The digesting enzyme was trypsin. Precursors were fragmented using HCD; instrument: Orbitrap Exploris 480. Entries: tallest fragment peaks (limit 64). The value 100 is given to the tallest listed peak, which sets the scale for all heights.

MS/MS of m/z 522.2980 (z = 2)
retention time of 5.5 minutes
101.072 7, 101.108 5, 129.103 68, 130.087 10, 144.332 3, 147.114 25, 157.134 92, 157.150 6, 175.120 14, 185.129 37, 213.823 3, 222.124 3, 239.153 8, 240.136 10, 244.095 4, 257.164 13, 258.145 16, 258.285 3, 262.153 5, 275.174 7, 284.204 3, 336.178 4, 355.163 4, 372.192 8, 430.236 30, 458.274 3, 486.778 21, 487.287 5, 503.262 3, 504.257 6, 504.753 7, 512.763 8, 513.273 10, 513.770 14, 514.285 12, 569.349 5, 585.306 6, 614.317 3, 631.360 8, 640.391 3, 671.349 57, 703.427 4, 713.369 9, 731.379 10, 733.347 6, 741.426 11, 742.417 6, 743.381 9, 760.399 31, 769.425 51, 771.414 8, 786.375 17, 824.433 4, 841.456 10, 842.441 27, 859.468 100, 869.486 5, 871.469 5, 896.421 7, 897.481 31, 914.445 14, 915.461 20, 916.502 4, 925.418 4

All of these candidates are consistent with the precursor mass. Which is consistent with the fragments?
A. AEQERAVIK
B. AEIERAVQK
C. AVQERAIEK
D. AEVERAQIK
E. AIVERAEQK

Answer: E

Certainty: 99%
Matched peaks: 147.114: y1 | 275.174: y2 | 631.360: y5 | 760.399: y6 | 859.468: y7 | 430.236: y7^2 | 486.778: y8^2 | 185.129: b2 | 284.204: b3 | 569.349: b5 | 640.391: b6 | 769.425: b7 | 897.481: b8 | 129.103: y1-H2O | 130.087: y1-NH3 | 257.164: y2-H2O | 258.145: y2-NH3 | 743.381: y6-NH3 | 372.192: y6-NH3^2 | 841.456: y7-H2O | 842.441: y7-NH3 | 157.134: a2 | 741.426: a7 | 869.486: a8 | 101.072: immonium Q | 101.108: immonium K